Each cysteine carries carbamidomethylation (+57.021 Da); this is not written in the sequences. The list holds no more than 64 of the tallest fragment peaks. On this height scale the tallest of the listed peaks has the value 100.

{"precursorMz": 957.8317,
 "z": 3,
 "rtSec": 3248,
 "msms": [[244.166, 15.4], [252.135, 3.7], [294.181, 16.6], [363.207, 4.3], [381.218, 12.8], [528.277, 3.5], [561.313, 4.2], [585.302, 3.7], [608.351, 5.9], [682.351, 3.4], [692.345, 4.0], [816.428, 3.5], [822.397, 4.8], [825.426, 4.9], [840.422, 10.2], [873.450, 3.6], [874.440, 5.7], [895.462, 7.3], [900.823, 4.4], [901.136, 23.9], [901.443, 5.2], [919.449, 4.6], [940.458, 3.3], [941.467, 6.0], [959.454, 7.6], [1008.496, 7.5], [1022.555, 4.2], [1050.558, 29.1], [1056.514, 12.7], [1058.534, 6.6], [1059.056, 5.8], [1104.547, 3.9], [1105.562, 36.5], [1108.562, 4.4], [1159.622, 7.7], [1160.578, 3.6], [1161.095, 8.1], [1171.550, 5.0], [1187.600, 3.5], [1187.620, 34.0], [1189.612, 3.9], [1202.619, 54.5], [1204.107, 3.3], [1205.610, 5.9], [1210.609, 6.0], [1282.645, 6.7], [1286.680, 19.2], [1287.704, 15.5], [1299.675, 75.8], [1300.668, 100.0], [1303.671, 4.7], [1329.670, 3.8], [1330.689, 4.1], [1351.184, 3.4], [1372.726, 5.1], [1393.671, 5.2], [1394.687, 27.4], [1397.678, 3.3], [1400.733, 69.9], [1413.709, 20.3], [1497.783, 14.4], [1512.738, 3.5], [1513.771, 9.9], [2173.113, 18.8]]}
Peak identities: 244.17 [y2]; 252.14 [b3-H2O]; 294.18 [int(PPV)]; 381.22 [y3]; 561.31 [int(PLHVN)]; 585.30 [int(PPVSFG)]; 608.35 [y5]; 682.35 [b7-H2O]; 816.43 [y15-H2O++]; 825.43 [y15++]; 873.45 [y16-NH3++]; 1008.50 [y9]; 1105.56 [y10]; 1189.61 [b24++]; 1202.62 [y11]; 1282.65 [y12-NH3]; 1299.68 [y12]; 1300.67 [y12 M+1]; 1400.73 [y27++]; 1413.71 [y13]
ID: ATPPVSFGPASPLHVNPPPPSTDNIHPK 90%
Elemental formula: C131H199N35O38
Mass error: +0.6 ppm
Explained intensity: 55%
Bond coverage: 11 of 27
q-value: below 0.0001
Protein's organism: Sordaria macrospora
Stretches of unproven order: T2-L13, H14-V15, P20-D23, P27-K28

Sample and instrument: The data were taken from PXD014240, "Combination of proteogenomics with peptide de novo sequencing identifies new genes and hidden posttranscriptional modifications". Source species: Sordaria macrospora. Experimental condition: strain: R19027 (wild type); genotype: wild type; genome: PRJNA391581; material: mycelium; time: 7 days; medium: BMM liquid medium; method: trypsin digestion, pH 8. Proteolysis was carried out with trypsin.